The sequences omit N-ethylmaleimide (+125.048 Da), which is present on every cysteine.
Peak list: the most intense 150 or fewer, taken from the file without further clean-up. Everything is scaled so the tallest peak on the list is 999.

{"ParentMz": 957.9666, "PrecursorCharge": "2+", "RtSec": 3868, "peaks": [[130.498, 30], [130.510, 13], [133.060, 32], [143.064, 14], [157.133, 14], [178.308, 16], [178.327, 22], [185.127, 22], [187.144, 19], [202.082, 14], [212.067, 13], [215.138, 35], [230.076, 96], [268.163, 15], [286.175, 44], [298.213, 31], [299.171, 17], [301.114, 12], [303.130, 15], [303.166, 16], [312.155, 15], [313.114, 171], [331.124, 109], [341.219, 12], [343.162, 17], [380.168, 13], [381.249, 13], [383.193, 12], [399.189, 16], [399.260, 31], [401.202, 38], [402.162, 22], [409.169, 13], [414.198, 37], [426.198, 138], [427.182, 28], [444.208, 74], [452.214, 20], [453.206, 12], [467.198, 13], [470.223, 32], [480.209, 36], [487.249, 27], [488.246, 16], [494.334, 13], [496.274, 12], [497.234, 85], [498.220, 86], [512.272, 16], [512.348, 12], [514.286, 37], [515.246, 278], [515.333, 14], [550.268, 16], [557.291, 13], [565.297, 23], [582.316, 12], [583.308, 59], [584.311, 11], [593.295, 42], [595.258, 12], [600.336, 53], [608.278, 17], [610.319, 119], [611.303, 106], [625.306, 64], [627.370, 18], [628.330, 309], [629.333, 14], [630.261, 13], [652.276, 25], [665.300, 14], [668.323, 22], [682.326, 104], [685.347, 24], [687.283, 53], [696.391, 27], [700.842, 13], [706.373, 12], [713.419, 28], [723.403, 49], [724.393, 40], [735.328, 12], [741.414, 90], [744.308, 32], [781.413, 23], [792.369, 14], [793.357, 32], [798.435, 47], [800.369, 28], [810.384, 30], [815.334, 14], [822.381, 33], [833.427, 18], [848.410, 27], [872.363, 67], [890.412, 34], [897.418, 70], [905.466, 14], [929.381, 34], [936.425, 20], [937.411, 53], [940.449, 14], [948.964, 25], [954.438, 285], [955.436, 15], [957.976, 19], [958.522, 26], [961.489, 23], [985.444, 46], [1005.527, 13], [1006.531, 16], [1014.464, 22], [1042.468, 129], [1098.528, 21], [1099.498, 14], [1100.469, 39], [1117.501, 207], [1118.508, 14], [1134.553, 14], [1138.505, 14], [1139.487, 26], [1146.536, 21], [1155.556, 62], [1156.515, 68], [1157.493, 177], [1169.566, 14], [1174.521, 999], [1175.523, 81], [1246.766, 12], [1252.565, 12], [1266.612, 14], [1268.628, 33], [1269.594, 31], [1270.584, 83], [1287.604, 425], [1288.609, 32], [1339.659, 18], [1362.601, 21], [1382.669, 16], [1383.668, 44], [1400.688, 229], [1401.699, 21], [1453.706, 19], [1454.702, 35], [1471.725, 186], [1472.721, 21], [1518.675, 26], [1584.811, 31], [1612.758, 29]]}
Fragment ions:
- y1, 133.06
- int. LA-CO, 157.13
- int. LA, 185.13
- int. TL-CO, 187.14
- a2, 202.08
- b2-H2O, 212.07
- int. TL, 215.14
- b2, 230.08
- int. TLA-H2O, 268.16
- int. TLA, 286.18
- int. LAL, 298.21
- int. QGL, 299.17
- a3, 303.13
- y3, 303.17
- b3-H2O, 313.11
- b3, 331.12
- int. QGHG, 380.17
- int. TLAL, 399.26
- int. DTLA, 401.20
- y4-NH3, 414.20
- b4-H2O, 426.20
- b4-NH3, 427.18
- b4, 444.21
- a5, 487.25
- b5-H2O, 497.23
- b5-NH3, 498.22
- b5, 515.25
- a6, 600.34
- y6-NH3, 608.28
- b6-H2O, 610.32
- b6-NH3, 611.30
- y6, 625.31
- b6, 628.33
- b6 isotope, 629.33
- y7-NH3, 665.30
- y7, 682.33
- y14++, 700.84
- a7, 713.42
- b7-H2O, 723.40
- b7-NH3, 724.39
- b7, 741.41
- b8-NH3, 781.41
- y8-NH3, 793.36
- b8, 798.44
- y8, 810.38
- y9, 897.42
- y10-H2O, 936.43
- y10-NH3, 937.41
- parent-H2O++, 948.96
- y10, 954.44
- y10 isotope, 955.44
- b9, 961.49
- y11-H2O, 1099.50
- y11-NH3, 1100.47
- y11, 1117.50
- y11 isotope, 1118.51
- y12-H2O, 1156.52
- y12-NH3, 1157.49
- y12, 1174.52
- y12 isotope, 1175.52
- y13-H2O, 1269.59
- y13-NH3, 1270.58
- y13, 1287.60
- y13 isotope, 1288.61
- y14-H2O, 1382.67
- y14-NH3, 1383.67
- y14, 1400.69
- y14 isotope, 1401.70
- y15-H2O, 1453.71
- y15-NH3, 1454.70
- y15, 1471.73
- y15 isotope, 1472.72
- y16, 1584.81
- b16, 1612.76
Match: NDTLALIGYGSQGHGQGLN (prob. 0.99)
Mods: none
Elemental formula: C81H127N25O29
Mass error: -2.4 ppm
Cleavages seen: 14 of 18
Neutral mass: 1913.919 Da
Order not fixed by the main ion series: N1-D2, H14-Q16, G17-L18

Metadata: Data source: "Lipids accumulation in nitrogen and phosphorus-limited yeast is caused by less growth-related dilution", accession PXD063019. Organisms in this study: Yarrowia lipolytica and Rhodotorula toruloides. Sample conditions: strain: IFO0880; material: cells; method: label-free data-dependent acquisition, Orbitrap Fusion Lumos. Enzymatic digestion was performed using trypsin. The method of fragmentation was HCD.